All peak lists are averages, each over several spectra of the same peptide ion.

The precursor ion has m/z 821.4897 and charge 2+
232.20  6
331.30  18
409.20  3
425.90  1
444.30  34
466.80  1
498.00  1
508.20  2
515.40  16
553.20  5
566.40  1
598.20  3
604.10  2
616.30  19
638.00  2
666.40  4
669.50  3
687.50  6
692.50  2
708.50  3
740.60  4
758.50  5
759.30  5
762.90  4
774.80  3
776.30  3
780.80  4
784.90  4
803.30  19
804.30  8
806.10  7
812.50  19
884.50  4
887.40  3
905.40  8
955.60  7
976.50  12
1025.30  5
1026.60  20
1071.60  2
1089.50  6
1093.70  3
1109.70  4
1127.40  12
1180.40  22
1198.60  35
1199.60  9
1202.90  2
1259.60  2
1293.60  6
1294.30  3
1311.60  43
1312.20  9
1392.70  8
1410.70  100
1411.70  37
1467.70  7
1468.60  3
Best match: AVVLGLLAM[+15.9949]AATALVGR
Confidence: secure, 99%
Alternatives: none in contention
Modifications: oxidation on M9; Chemical formula: C73H132N20O20S; Calculated monoisotopic mass: 1640.9647 Da; Share of listed intensity explained: 80%; Bonds covered: 12 of 16; Species: Schizosaccharomyces pombe; Residues the ladder does not order: A1-L4, G5-L6
Annotated peaks: 232.20 y2 +GR, 331.30 y3 +V, 444.30 y4 +L, 515.40 y5 +A, 616.30 y6 +T, 687.50 y7 +A, 758.50 y8 +A, 905.40 y9 +M[+15.9949], 976.50 y10 +A, 1089.50 y11 +L, 1259.60 y13 +GL, 553.20 b6, 666.40 b7 +L, 884.50 b9 +AM[+15.9949], 955.60 b10 +A, 1026.60 b11 +A, 1127.40 b12 +T, 1198.60 b13 +A, 1311.60 b14 +L, 1410.70 b15 +V, 1467.70 b16 +G, 598.20 y6-H2O, 669.50 y7-H2O, 740.60 y8-H2O, 887.40 y9-H2O, 1071.60 y11-H2O, 1109.70 b12-H2O, 1293.60 b14-H2O, 1392.70 b15-H2O, 812.50 p-H2O++, 1199.60 b13 M+1, 1411.70 b15 M+1, 1468.60 b16 M+1

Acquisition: The sample was obtained from Schizosaccharomyces pombe. Fragmentation | CID. Fragment masses are of low resolution, good to about 0.5 m/z.